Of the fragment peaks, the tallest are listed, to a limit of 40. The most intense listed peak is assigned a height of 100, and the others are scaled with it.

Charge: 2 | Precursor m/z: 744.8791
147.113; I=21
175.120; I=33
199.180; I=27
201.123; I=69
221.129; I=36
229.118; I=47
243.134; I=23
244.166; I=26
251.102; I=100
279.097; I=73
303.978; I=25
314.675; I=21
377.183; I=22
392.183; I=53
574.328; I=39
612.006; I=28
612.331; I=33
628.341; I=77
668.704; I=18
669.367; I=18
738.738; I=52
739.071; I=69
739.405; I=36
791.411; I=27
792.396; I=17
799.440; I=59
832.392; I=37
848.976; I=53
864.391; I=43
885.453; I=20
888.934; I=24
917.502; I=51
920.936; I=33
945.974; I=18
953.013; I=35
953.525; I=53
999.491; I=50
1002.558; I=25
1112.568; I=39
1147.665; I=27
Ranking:
1) TFQINSEYFALR, 0.90
Mods: none
Precursor error: +1.9 ppm
Backbone bonds with an ion: 5 of 11
From protein: Polynucleotide 5'-hydroxyl-kinase NOL9 (NOL9, E1BPN0)
Species: Bos taurus
Neutral mass: 1487.744 Da
Order not fixed by the main ion series: T1-Q3, S6-E7, Y8-L11
Peak annotations: 175.120 = y1, 221.129 = a2, 377.183 = b3, 669.367 = y5, 885.453 = y7, 999.491 = y8, 1112.568 = y9

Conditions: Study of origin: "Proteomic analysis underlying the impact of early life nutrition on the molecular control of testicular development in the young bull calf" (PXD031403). Organism(s): Bos taurus. Conditions of this sample: material: testes parenchyma. Peptides were generated by digestion with trypsin. The peptide ions were fragmented by HCD; the mass spectrometer was Q Exactive.